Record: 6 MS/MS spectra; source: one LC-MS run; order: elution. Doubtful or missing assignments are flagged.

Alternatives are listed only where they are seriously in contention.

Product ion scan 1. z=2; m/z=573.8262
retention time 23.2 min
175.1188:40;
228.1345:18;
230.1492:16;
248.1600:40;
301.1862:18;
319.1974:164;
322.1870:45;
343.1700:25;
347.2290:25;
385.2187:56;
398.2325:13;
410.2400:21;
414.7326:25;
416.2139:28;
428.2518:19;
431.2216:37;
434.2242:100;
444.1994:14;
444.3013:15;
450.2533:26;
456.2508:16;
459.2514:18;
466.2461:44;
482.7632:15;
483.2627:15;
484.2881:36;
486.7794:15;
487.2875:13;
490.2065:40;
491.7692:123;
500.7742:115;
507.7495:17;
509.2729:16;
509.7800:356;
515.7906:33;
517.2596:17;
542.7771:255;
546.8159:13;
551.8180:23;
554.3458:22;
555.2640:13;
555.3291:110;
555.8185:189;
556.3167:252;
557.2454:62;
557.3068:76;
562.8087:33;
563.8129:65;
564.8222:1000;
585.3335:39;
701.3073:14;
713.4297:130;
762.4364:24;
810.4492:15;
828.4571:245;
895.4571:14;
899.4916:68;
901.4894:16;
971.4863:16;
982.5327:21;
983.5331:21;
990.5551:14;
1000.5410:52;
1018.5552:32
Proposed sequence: RVEVTKDATK 0.99
Chemical formula: C48H87N15O17 | Matched intensity: 53% | Backbone bonds with an ion: 8 of 9 | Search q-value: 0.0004 | Measured neutral mass: 1145.638 Da
Fragment annotation: y2-H2O = 230.15, y2 = 248.16, y3-H2O = 301.19, y3 = 319.20, b3 = 385.22, b7^2+ = 414.73, y4-H2O = 416.21, y4 = 434.22, b8^2+ = 450.25, b4 = 484.29, b9-H2O^2+ = 491.77, b9^2+ = 500.77, prec-H2O^2+ = 564.82, b5 = 585.33, b6 = 713.43, y7 = 762.44, b7-H2O = 810.45, b7 = 828.46, b8 = 899.49, b9-H2O = 982.53, b9-H2O 13C = 983.53, y9 = 990.56, b9 = 1000.54

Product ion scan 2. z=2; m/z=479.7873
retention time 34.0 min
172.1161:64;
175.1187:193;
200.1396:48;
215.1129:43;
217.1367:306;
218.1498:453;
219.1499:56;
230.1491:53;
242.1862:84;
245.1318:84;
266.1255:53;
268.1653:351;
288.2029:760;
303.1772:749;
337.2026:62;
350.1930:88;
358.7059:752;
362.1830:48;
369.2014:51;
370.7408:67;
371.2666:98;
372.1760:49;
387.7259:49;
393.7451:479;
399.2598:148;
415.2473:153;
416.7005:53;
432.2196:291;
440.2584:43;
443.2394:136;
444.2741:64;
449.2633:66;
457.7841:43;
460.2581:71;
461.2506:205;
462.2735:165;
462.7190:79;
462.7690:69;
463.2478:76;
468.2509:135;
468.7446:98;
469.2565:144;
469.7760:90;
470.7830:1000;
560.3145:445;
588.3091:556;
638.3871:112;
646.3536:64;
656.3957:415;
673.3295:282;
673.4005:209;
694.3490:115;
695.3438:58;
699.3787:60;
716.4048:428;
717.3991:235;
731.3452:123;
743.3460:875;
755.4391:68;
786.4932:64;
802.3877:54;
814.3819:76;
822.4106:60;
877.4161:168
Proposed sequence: ATLIKEQR 0.99
Chemical formula: C41H75N13O13 | Matched intensity: 36% | Backbone bonds with an ion: 6 of 7 | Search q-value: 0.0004 | Measured neutral mass: 957.560 Da
Fragment annotation: y1 = 175.12, b3-H2O = 268.17, y2 = 303.18, y5^2+ = 337.20, a4 = 371.27, y6^2+ = 393.75, b4 = 399.26, y3 = 432.22, prec-H2O^2+ = 470.78, y4 = 560.31, b6-H2O = 638.39, b6 = 656.40, y5 = 673.40

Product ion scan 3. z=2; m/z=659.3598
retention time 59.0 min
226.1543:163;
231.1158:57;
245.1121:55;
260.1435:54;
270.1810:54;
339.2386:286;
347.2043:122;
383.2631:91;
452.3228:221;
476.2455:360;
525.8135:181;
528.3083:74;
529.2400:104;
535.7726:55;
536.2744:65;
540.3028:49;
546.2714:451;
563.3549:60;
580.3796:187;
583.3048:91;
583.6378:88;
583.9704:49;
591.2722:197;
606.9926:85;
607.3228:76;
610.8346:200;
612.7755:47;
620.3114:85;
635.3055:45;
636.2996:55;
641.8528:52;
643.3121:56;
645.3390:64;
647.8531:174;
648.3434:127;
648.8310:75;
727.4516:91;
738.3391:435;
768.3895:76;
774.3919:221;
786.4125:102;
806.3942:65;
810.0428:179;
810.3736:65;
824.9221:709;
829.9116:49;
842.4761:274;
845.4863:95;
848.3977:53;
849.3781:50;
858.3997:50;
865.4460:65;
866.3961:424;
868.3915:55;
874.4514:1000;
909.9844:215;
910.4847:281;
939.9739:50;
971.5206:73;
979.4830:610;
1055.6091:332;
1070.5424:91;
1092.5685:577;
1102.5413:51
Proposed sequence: PKILQFDETAR 0.99
Chemical formula: C59H96N16O18 | Matched intensity: 41% | Backbone bonds with an ion: 8 of 10 | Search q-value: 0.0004 | Measured neutral mass: 1316.705 Da
Fragment annotation: b2 = 226.15, b3 = 339.24, y3 = 347.20, b4 = 452.32, y4 = 476.25, b5-NH3 = 563.35, b5 = 580.38, y5 = 591.27, y10^2+ = 610.83, b6 = 727.45, y6 = 738.34, b7 = 842.48, y7-NH3 = 849.38, y7 = 866.40, b8 = 971.52, y8 = 979.48, y9 = 1092.57

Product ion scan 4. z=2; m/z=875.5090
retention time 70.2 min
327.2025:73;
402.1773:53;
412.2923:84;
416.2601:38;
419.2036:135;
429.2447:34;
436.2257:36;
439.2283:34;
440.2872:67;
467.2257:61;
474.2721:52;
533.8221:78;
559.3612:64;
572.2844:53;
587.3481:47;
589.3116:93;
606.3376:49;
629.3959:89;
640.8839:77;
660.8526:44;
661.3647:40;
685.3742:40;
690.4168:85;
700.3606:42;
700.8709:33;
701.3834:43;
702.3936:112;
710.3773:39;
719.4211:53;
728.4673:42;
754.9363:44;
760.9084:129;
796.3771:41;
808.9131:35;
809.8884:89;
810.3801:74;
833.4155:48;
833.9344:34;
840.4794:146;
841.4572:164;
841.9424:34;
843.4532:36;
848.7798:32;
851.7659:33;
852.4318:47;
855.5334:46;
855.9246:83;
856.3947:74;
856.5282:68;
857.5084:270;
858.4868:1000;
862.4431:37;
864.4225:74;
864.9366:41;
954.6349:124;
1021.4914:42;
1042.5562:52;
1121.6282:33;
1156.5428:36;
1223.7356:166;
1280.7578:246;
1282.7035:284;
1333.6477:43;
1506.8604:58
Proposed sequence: IGAEVGPGDILVGKVTPK 0.90
Chemical formula: C79H136N20O24 | Matched intensity: 19% | Backbone bonds with an ion: 8 of 17 | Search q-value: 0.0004 | Measured neutral mass: 1749.003 Da
Fragment annotation: y3-H2O = 327.20, y6 = 629.40, y13^2+ = 640.88, y14^2+ = 690.42, y7 = 728.47, y15^2+ = 754.94, b9 = 796.38, y9 = 954.63, b12 = 1121.63, y12 = 1223.74, y13 = 1280.76, b16 = 1506.86

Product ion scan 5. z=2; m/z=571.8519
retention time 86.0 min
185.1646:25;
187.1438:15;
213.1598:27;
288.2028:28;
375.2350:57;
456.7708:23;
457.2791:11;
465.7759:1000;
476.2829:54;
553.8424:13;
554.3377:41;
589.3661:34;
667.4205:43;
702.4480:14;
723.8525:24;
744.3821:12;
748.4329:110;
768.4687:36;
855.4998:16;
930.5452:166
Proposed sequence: VLPMILTSIR 0.99
Chemical formula: C52H95N13O13S | Matched intensity: 89% | Backbone bonds with an ion: 6 of 9 | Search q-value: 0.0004 | Measured neutral mass: 1141.689 Da
Fragment annotation: a2 = 185.16, b2 = 213.16, y2 = 288.20, y3 = 375.24, y8-H2O^2+ = 456.77, y8^2+ = 465.78, y4 = 476.28, b5 = 554.34, y5 = 589.37, b6 = 667.42, y6 = 702.45, b7 = 768.47, b8 = 855.50, y8 = 930.55

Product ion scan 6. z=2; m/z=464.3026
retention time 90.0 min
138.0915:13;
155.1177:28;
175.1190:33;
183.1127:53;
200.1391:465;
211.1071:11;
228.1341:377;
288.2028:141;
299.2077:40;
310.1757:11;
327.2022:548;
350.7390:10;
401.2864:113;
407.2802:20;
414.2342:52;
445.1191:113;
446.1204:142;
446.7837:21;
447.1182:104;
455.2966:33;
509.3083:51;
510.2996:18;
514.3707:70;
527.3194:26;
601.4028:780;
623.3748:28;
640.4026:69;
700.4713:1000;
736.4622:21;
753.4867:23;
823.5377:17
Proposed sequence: NLVISILR 0.45; NIVLSILR 0.45; NLVSIILR 0.05
Measured neutral mass: 926.591 Da
Fragment annotation for the leading candidate: y1 = 175.12, a2 = 200.14, b2-NH3 = 211.11, b2 = 228.13, y2 = 288.20, a3 = 299.21, b3-NH3 = 310.18, b3 = 327.20, y6^2+ = 350.74, y3 = 401.29, y7^2+ = 407.28, prec-H2O^2+ = 455.30, b5-H2O = 509.31, b5 = 527.32, y5 = 601.40, b6-NH3 = 623.37, b6 = 640.40, y6 = 700.47, b7-NH3 = 736.46, b7 = 753.49

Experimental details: For digestion, trypsin was used. Instrument: LTQ Orbitrap Velos, CID.